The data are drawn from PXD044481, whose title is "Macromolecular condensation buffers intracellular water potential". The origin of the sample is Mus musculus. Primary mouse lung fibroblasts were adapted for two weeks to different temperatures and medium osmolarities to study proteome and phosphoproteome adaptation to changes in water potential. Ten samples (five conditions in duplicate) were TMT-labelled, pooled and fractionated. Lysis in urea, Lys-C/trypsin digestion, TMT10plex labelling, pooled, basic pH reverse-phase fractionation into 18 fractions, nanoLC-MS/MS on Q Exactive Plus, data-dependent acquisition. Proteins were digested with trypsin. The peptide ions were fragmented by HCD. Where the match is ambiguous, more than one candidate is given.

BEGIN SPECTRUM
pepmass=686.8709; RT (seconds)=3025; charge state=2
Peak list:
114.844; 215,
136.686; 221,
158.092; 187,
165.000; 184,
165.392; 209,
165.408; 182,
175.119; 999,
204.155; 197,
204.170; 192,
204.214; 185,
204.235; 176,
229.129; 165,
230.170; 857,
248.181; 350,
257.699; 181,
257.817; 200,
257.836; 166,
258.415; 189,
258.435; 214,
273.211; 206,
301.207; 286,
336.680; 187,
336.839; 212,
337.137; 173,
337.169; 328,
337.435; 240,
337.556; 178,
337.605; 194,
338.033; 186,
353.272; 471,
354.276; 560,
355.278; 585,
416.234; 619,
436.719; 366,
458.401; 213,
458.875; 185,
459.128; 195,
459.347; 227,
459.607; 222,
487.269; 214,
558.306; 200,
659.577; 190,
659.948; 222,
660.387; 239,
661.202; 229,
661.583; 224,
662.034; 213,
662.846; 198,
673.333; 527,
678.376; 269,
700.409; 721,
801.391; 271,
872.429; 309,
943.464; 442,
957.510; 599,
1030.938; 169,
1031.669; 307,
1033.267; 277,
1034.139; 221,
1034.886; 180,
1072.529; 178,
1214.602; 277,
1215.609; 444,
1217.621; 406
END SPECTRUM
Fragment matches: y1 at 175.119, y7 at 700.409, y10 at 957.510, y11 at 1072.529, b1 at 301.207, b2 at 416.234, b3 at 487.269, b4 at 558.306, b5 at 673.333, b6 at 801.391, b7 at 872.429, b8 at 943.464, y1-NH3 at 158.092, y2-NH3 at 229.129, a1 at 273.211, whole tag at 230.170
Shortlist:
#1 (tmt)-ADAADQAALAAR 0.99
Theoretical neutral mass: 1371.7309 Da
Mass error: -2.7 ppm
Intensity explained: 36%
Backbone bonds with an ion: 9 of 11
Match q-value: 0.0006
Protein match: Junctophilin-1 (Jph1, Q9ET80)
Protein positions: 388-399
Protein's organism: Mus musculus
Precursor neutral mass: 1371.727 Da
Residues the ladder does not order: L9-A11